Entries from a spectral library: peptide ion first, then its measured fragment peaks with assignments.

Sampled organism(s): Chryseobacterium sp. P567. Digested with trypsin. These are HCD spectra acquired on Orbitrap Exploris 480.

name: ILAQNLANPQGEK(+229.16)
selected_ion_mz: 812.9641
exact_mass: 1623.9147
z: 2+
ProductMz & relative abundance & assignment \\
110.0710 & 42 &  \\
183.1127 & 28 &  \\
199.1803 & 134 & a2 \\
200.1028 & 73 & internal-AQ \\
200.1402 & 36 & internal-NL-CO \\
202.0776 & 240 &  \\
226.1182 & 25 & internal-PQ \\
227.1754 & 143 & b2 \\
228.1343 & 65 & internal-NL \\
230.1700 & 163 & intact tag \\
233.1392 & 42 &  \\
243.1088 & 60 & internal-QN \\
248.1806 & 82 &  \\
298.2126 & 49 & b3 \\
299.1712 & 42 & internal-NLA \\
313.1869 & 45 & internal-LAQ \\
314.1463 & 85 & internal-AQN \\
339.1669 & 54 &  \\
341.2182 & 31 &  \\
356.1924 & 47 & internal-QNL \\
376.2757 & 201 & y1 \\
382.2089 & 28 &  \\
394.2281 & 40 &  \\
399.2366 & 36 &  \\
410.2030 & 54 &  \\
412.2556 & 33 &  \\
422.2027 & 30 &  \\
427.1572 & 28 &  \\
427.2299 & 90 & internal-LAQN \\
495.2906 & 46 &  \\
505.3182 & 54 & y2 \\
512.3182 & 26 & a5 \\
523.2887 & 92 & b5-NH3 \\
540.3142 & 71 & b5 \\
562.3392 & 244 & y3 \\
579.8651 & 43 &  \\
583.8394 & 33 &  \\
586.3024 & 48 &  \\
604.3135 & 111 &  \\
608.3762 & 32 &  \\
653.3974 & 26 & b6 \\
673.3723 & 31 & y4-NH3 \\
677.3716 & 25 &  \\
690.3999 & 85 & y4 \\
703.3822 & 99 &  \\
747.4183 & 28 & y12-H2O++ \\
752.4106 & 32 &  \\
769.4438 & 36 & y5-H2O \\
774.4183 & 61 &  \\
780.8968 & 44 &  \\
787.4498 & 999 & y5 \\
843.4426 & 30 &  \\
884.4659 & 40 & y6-NH3 \\
901.4928 & 281 & y6 \\
907.8229 & 27 &  \\
951.4941 & 44 &  \\
952.4913 & 61 &  \\
955.5023 & 26 & y7-NH3 \\
972.5299 & 323 & y7 \\
983.4982 & 27 &  \\
1042.6094 & 135 &  \\
1051.5587 & 32 &  \\
1085.6136 & 79 & y8 \\
1199.6545 & 88 & y9 \\
Confidence: 0.99

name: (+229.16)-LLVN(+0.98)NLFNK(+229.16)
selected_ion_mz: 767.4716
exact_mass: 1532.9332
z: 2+
ProductMz & relative abundance & assignment \\
110.0711 & 29 &  \\
120.0806 & 47 & imm F \\
136.0755 & 64 &  \\
173.1494 & 41 &  \\
175.1188 & 32 &  \\
175.1561 & 46 &  \\
183.1491 & 49 &  \\
188.1593 & 51 &  \\
202.0775 & 168 &  \\
227.1026 & 89 &  \\
230.1700 & 999 & intact tag \\
248.1805 & 31 &  \\
315.2592 & 270 & a1 \\
330.2702 & 33 &  \\
343.2541 & 574 & b1 \\
376.2756 & 246 & y1 \\
428.3429 & 83 & a2 \\
433.2966 & 36 &  \\
456.3381 & 638 & b2 \\
473.2910 & 31 & y2-NH3 \\
473.3288 & 39 &  \\
474.3317 & 43 &  \\
490.3183 & 221 & y2 \\
524.3471 & 30 &  \\
527.4111 & 61 & a3 \\
540.3410 & 33 &  \\
555.4064 & 382 & b3 \\
573.4156 & 66 &  \\
596.3589 & 60 &  \\
637.3867 & 236 & y3 \\
670.4332 & 773 & b4 \\
744.9617 & 37 &  \\
749.3560 & 37 &  \\
750.4724 & 107 & y4 \\
758.4671 & 47 & precursor-H2O++ \\
758.9600 & 146 & precursor-NH3++ \\
776.3611 & 47 &  \\
777.3643 & 71 &  \\
784.4752 & 134 & b5 \\
806.4961 & 55 &  \\
807.4999 & 78 &  \\
847.4948 & 62 & y5-NH3 \\
864.5123 & 735 & y5 \\
869.5679 & 39 & a6 \\
875.4281 & 59 &  \\
876.4319 & 86 &  \\
897.5585 & 78 & b6 \\
933.5311 & 34 &  \\
962.5116 & 57 & y6-NH3 \\
979.5400 & 589 & y6 \\
1044.6293 & 62 & b7 \\
1078.6085 & 233 & y7 \\
1102.5306 & 28 &  \\
1158.6724 & 56 & b8 \\
1159.6575 & 40 &  \\
1176.6843 & 49 &  \\
1191.6919 & 209 & y8 \\
1304.7751 & 75 &  \\
1358.7946 & 31 &  \\
1359.7915 & 56 &  \\
1361.8136 & 38 &  \\
1375.8184 & 87 &  \\
1376.8165 & 230 &  \\
1379.8239 & 177 &  \\
Confidence: 0.99

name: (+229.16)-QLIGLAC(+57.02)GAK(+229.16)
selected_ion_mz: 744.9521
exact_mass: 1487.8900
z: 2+
ProductMz & relative abundance & assignment \\
110.0713 & 27 &  \\
136.0757 & 29 &  \\
173.1494 & 78 &  \\
175.1190 & 36 &  \\
175.1560 & 66 &  \\
186.1530 & 51 &  \\
188.1598 & 48 &  \\
202.0776 & 324 &  \\
229.1667 & 31 &  \\
230.1700 & 970 & intact tag \\
247.1960 & 46 &  \\
248.1805 & 28 &  \\
284.1969 & 26 & internal-LIG \\
329.2367 & 27 &  \\
330.2338 & 262 & a1 \\
349.2443 & 26 &  \\
358.2288 & 942 & b1 \\
376.2757 & 403 & y1 \\
377.2380 & 40 &  \\
443.3177 & 183 & a2 \\
447.3125 & 119 & y2 \\
448.2750 & 66 &  \\
471.3127 & 894 & b2 \\
504.3340 & 304 & y3 \\
539.3385 & 40 &  \\
547.3448 & 33 &  \\
556.4022 & 107 & a3 \\
584.3970 & 579 & b3 \\
641.4183 & 449 & b4 \\
648.3905 & 34 &  \\
664.3646 & 423 & y4 \\
699.4462 & 39 &  \\
712.8744 & 32 &  \\
713.4619 & 41 &  \\
722.9356 & 32 &  \\
726.5074 & 114 & a5 \\
735.4014 & 530 & y5 \\
735.9487 & 82 & precursor-H2O++ \\
736.4431 & 218 & precursor-NH3++ \\
747.4514 & 84 &  \\
748.3835 & 33 &  \\
751.3888 & 25 &  \\
754.5018 & 343 & b5 \\
825.5381 & 229 & b6 \\
848.4841 & 171 & y6 \\
862.4744 & 50 &  \\
905.5060 & 999 & y7 \\
941.5534 & 26 &  \\
942.5524 & 50 &  \\
957.5744 & 56 & a7 \\
985.5671 & 107 & b7 \\
1018.5905 & 475 & y8 \\
1041.6289 & 24 &  \\
1042.5874 & 89 & b8 \\
1085.6372 & 51 & a9 \\
1113.6296 & 127 & b9 \\
1131.6732 & 449 & y9 \\
1242.7155 & 35 &  \\
1259.7322 & 174 &  \\
1313.7446 & 42 &  \\
1314.7563 & 57 &  \\
1330.7699 & 246 &  \\
1331.7717 & 573 &  \\
1334.7803 & 434 &  \\
Confidence: 0.99

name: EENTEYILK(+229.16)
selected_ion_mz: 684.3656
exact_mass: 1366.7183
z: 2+
ProductMz & relative abundance & assignment \\
136.0755 & 55 & imm Y \\
170.0922 & 25 &  \\
171.0764 & 36 &  \\
188.1028 & 56 & internal-NT-CO \\
195.0762 & 42 &  \\
198.0871 & 118 & internal-NT-H2O \\
199.0711 & 22 &  \\
202.0776 & 95 &  \\
213.0868 & 99 &  \\
216.0977 & 132 & internal-NT \\
226.0822 & 25 & internal-EN-H2O \\
230.1700 & 239 & intact tag \\
231.0974 & 165 & a2 \\
241.0818 & 159 & b2-H2O \\
244.0926 & 21 & internal-EN \\
249.1596 & 38 &  \\
259.0923 & 133 & b2 \\
265.1180 & 19 & internal-EY-CO \\
292.0924 & 19 &  \\
293.1131 & 43 & internal-EY \\
309.1197 & 30 &  \\
310.1034 & 40 &  \\
315.2595 & 36 &  \\
327.1299 & 105 &  \\
328.1137 & 34 &  \\
337.1138 & 33 &  \\
343.2540 & 67 &  \\
345.1405 & 60 & a3 \\
355.1245 & 147 & b3-H2O \\
373.1353 & 58 & b3 \\
376.2755 & 644 & y1 \\
393.1396 & 20 &  \\
394.1624 & 33 & internal-TEY \\
410.1670 & 26 &  \\
411.1508 & 46 &  \\
412.1461 & 26 &  \\
420.1512 & 26 &  \\
421.1336 & 20 &  \\
428.1779 & 37 &  \\
438.1617 & 278 &  \\
439.1429 & 35 &  \\
456.1721 & 154 & b4-H2O \\
457.1535 & 21 & b4-NH3 \\
474.1837 & 44 & b4 \\
489.3594 & 999 & y2 \\
491.1769 & 26 &  \\
508.2043 & 22 & internal-NTEY \\
522.1819 & 19 &  \\
539.2103 & 21 &  \\
540.1927 & 33 &  \\
567.2041 & 97 &  \\
568.1876 & 50 &  \\
585.2152 & 61 & b5-H2O \\
602.4434 & 614 & y3 \\
603.2245 & 20 & b5 \\
652.8618 & 28 &  \\
765.5059 & 737 & y4 \\
876.5392 & 55 & y5-H2O \\
894.5482 & 235 & y5 \\
995.5961 & 104 & y6 \\
1025.5504 & 21 &  \\
1109.6420 & 30 & y7 \\
1209.6729 & 39 &  \\
1210.6736 & 47 &  \\
Confidence: 0.99

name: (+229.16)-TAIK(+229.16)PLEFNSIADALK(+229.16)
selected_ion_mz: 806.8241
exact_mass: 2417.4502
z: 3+
ProductMz & relative abundance & assignment \\
120.0807 & 637 & imm F \\
136.0758 & 121 &  \\
173.1498 & 88 &  \\
202.0778 & 538 &  \\
230.1703 & 999 & intact tag \\
315.2605 & 119 &  \\
343.2549 & 210 &  \\
358.2290 & 124 &  \\
376.2761 & 512 & y1 \\
393.2335 & 191 &  \\
436.8029 & 116 & b4++ \\
442.7198 & 110 &  \\
451.7244 & 183 &  \\
457.2977 & 348 &  \\
473.3283 & 164 &  \\
489.3598 & 219 & y2 \\
492.3019 & 199 &  \\
536.7794 & 113 &  \\
545.2561 & 103 &  \\
550.3664 & 85 &  \\
560.3974 & 200 & y3 \\
568.3634 & 90 &  \\
606.3909 & 259 & b7++ \\
675.4218 & 154 & y4 \\
677.3842 & 146 &  \\
687.3488 & 96 &  \\
693.4261 & 144 &  \\
699.4062 & 255 &  \\
736.9462 & 152 & b9++ \\
746.4614 & 189 & y5 \\
754.4308 & 128 &  \\
757.4530 & 91 &  \\
760.5135 & 131 &  \\
779.4771 & 84 &  \\
780.4648 & 173 & b10++ \\
789.4544 & 100 &  \\
798.5023 & 89 &  \\
799.4183 & 205 &  \\
801.1566 & 143 & precursor-NH3+++ \\
801.3993 & 123 &  \\
823.4460 & 161 &  \\
859.5718 & 86 &  \\
884.4321 & 129 &  \\
902.4414 & 266 &  \\
908.4489 & 100 &  \\
930.5377 & 127 &  \\
964.9904 & 104 &  \\
1014.5266 & 154 &  \\
1025.5289 & 150 &  \\
1032.0137 & 87 &  \\
1072.5409 & 90 &  \\
1096.0541 & 85 &  \\
1124.6030 & 83 &  \\
1124.6863 & 91 &  \\
1131.6750 & 135 &  \\
1132.7065 & 147 &  \\
1133.0961 & 342 &  \\
1133.5795 & 594 &  \\
1143.5846 & 247 &  \\
1156.7157 & 192 &  \\
1242.6522 & 116 &  \\
1270.7524 & 146 &  \\
1456.8818 & 106 &  \\
1458.8922 & 120 &  \\
Confidence: 0.99